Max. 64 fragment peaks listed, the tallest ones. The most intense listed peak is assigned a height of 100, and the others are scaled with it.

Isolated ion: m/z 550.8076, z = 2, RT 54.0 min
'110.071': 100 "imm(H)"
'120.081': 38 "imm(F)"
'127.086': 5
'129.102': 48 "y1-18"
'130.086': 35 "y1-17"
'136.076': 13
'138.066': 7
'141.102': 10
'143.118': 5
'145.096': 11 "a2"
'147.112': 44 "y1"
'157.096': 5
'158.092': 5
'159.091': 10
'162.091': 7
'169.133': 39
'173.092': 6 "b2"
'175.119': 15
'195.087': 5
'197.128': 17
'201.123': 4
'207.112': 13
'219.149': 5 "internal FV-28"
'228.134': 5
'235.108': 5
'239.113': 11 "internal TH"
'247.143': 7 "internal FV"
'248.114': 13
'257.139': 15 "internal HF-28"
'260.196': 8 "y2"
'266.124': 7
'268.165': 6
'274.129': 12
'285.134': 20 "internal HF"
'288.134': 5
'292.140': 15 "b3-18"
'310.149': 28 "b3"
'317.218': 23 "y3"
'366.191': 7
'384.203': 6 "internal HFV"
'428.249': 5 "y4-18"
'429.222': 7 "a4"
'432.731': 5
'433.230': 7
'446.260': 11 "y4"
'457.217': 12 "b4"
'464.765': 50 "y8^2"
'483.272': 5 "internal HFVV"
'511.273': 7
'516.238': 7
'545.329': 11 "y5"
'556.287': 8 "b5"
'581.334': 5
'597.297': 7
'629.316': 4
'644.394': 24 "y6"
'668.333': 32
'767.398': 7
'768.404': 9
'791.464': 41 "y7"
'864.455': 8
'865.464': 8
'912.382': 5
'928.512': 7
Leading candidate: ATHFVVEGLK (secure)
PTMs: none
Elemental formula: C51H81N13O14
Cleavages seen: 8 of 9
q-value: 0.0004
Measured neutral mass: 1099.601 Da

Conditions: Protease for the digest: trypsin. Precursors were fragmented using HCD; instrument: Q Exactive.